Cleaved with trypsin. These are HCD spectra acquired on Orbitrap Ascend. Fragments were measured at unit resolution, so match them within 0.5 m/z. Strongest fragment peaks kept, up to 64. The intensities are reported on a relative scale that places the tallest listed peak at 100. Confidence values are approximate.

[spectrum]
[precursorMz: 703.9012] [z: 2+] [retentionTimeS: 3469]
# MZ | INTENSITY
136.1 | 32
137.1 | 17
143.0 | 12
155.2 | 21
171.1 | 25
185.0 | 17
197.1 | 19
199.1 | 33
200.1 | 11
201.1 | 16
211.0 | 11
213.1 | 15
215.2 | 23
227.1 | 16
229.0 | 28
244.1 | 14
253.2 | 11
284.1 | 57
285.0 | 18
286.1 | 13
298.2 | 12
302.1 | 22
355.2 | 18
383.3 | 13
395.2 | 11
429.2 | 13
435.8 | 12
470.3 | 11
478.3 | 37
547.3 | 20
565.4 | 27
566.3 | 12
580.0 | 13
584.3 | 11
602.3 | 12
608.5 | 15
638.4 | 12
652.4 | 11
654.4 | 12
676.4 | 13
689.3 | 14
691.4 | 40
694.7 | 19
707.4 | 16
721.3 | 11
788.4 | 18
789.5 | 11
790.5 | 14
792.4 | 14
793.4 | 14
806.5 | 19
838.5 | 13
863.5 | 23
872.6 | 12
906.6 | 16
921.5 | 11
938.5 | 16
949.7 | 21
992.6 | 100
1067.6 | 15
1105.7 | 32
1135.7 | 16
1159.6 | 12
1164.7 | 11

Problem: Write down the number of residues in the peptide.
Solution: A total of 13 residues.

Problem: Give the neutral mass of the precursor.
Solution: 1405.788 Da, from (m/z − 1.00728) × 2.

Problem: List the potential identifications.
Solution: {"STLIGEDVNPLIK(+8)": "99%"}

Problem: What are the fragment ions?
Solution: y1 (155.2) | y4 (478.3) | y6 (691.4) | y7 (806.5) | y9 (992.6) | y10 (1105.7) | b3 (302.1) | b2-H2O (171.1) | b3-H2O (284.1)

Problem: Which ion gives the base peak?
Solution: m/z 992.6 corresponds to y9, i.e. the last 9 residues (GEDVNPLIK), charge 1+.